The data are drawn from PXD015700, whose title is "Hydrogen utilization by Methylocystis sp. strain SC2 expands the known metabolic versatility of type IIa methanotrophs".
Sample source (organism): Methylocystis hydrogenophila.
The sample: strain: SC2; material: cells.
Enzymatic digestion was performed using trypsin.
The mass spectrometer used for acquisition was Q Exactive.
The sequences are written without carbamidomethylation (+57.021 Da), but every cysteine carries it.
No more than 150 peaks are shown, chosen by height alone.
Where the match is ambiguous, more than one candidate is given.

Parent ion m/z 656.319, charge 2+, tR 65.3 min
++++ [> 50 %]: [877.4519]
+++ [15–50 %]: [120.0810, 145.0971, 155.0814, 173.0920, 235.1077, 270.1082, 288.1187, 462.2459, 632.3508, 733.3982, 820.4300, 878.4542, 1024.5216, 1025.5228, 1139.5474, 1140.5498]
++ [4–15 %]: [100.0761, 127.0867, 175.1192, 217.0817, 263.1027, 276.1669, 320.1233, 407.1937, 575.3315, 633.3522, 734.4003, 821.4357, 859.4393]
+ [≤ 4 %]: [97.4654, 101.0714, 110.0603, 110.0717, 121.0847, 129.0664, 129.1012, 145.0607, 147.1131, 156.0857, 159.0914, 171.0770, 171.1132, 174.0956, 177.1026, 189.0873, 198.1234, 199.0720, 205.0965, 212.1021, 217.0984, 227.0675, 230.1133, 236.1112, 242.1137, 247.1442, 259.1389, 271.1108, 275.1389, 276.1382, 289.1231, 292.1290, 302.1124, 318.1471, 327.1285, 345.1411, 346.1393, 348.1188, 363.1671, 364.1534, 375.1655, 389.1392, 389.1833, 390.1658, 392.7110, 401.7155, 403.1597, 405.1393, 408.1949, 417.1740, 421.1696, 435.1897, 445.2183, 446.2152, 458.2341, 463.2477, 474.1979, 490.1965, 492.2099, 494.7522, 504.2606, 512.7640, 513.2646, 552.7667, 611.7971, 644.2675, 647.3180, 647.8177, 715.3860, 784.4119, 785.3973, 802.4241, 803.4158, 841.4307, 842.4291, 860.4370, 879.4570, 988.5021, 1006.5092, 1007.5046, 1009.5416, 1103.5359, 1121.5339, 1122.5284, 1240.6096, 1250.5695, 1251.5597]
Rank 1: ATDFGSTGLWTR, confident, 99%
Molecular formula: C58H86N16O19
Share of listed intensity explained: 91%
Order not shown by the fragments: A1-T2
Fragment assignments:
| m/z | ion |
|---|---|
| 877.4519 | y8+ |
| 270.1082 | b3-H2O+ |
| 1024.5216 | y9+ |
| 1139.5474 | y10+ |
| 878.4542 | y8+ M+1 |
| 288.1187 | b3+ |
| 820.4300 | y7+ |
| 632.3508 | y5+ |
| 235.1077 | internal-DF-CO |
| 733.3982 | y6+ |
| 145.0971 | a2+ |
| 155.0814 | b2-H2O+ |
| 120.0810 | imm F |
| 173.0920 | b2+ |
| 1140.5498 | y10+ M+1 |
| 1025.5228 | y9+ M+1 |
| 462.2459 | y3+ |
| 175.1192 | y1+ |
| 276.1669 | y2+ |
| 821.4357 | y7+ M+1 |
| 859.4393 | y8-H2O+ |
| 734.4003 | y6+ M+1 |
| 263.1027 | internal-DF |
| 407.1937 | a4+ |
| 575.3315 | y4+ |
| 217.0817 | internal-TD |
| 633.3522 | y5+ M+1 |
| 320.1233 | internal-DFG |
| 205.0965 | internal-FG |
| 289.1231 | b3+ M+1 |
| 199.0720 | internal-TD-H2O |
| 492.2099 | b5+ |
| 860.4370 | y8-H2O+ M+1 |
| 1121.5339 | y10-H2O+ |
| 271.1108 | b3-H2O+ M+1 |
| 1122.5284 | y10-H2O+ M+1 |
| 236.1112 | internal-DF-CO M+1 |
| 445.2183 | y3-NH3+ |
| 1006.5092 | y9-H2O+ |
| 435.1897 | b4+ |
| 463.2477 | y3+ M+1 |
| 171.0770 | internal-ST-H2O |
| 512.7640 | y9++ |
| 189.0873 | internal-ST |
| 715.3860 | y6-H2O+ |
| 474.1979 | b5-H2O+ |
| 259.1389 | y2-NH3+ |
| 421.1696 | internal-TDFG |
| 408.1949 | a4+ M+1 |
| 346.1393 | internal-TDF-H2O |
| 647.3180 | parent-H2O++ |
| 121.0847 | imm F M+1 |
| 1007.5046 | y9-H2O+ M+1 |
| 364.1534 | internal-TDF |
| 159.0914 | imm W |
| 401.7155 | y7-H2O++ |
| 647.8177 | parent-H2O++ M+1 |
| 802.4241 | y7-H2O+ |
| 177.1026 | internal-FG-CO |
| 611.7971 | y11-H2O++ |
| 417.1740 | b4-H2O+ |
| 879.4570 | y8+ M+2 |
| 156.0857 | b2-H2O+ M+1 |
| 292.1290 | internal-FGS |
| 513.2646 | y9++ M+1 |
| 171.1132 | internal-GL |
| 145.0607 | internal-GS |
| 174.0956 | b2+ M+1 |